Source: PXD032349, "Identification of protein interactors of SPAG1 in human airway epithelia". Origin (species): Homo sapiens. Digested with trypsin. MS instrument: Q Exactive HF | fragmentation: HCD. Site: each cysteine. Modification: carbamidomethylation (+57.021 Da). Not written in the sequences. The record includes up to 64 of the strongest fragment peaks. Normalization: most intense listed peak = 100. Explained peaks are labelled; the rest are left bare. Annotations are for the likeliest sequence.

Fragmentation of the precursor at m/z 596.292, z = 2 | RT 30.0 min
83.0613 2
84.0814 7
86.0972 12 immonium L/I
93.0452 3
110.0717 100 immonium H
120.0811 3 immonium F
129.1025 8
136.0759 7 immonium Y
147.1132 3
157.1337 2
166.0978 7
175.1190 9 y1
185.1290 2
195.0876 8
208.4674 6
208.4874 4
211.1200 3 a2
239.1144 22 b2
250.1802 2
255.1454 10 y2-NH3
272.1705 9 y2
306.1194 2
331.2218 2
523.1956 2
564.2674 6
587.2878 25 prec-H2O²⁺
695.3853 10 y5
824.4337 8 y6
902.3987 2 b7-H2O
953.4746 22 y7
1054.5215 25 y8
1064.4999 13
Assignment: HTEEYFLPR
Confidence: very strong
Elemental formula: C55H78N14O16
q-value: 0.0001
Species: Homo sapiens
Observed mass: 1190.569 Da